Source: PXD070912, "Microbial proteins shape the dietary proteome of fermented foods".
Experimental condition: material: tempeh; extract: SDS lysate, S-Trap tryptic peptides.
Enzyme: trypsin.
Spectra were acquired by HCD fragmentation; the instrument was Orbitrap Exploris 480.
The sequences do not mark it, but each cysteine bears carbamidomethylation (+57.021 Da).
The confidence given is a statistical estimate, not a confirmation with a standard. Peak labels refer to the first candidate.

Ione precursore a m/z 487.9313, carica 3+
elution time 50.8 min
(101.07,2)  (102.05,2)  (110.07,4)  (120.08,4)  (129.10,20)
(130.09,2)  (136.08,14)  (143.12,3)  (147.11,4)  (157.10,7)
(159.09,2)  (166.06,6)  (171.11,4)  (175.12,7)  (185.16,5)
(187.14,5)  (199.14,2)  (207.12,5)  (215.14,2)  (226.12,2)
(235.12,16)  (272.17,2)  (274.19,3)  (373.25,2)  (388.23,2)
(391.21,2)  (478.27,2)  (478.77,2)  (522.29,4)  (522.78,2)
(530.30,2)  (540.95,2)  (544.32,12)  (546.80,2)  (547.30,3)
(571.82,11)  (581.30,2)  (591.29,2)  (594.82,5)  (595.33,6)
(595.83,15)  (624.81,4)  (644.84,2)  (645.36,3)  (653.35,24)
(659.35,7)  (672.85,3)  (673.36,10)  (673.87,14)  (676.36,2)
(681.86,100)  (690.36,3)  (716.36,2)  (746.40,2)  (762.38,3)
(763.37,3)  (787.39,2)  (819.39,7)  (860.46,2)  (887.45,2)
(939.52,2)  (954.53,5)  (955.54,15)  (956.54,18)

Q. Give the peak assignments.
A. 175.12 is y(1) +R, 274.19 is y(2) +V, 373.25 is y(3) +V, 544.32 is y(5) +GN, 659.35 is y(6) +D, 887.45 is y(8) +DI, 522.29 is y(9)++ +R, 571.82 is y(10)++ +V, 653.35 is y(11)++ +Y, 681.86 is y(12)++ +G, 157.10 is b(2) +VG, 690.36 is b(6), 672.85 is y(12)-H2O++, 129.10 is a(2), 199.14 is int VV, 136.08 is imm(Y)

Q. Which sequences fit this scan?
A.
1) VGYVRDIDGNVVR, 0.99

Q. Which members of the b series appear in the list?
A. b2 and b6.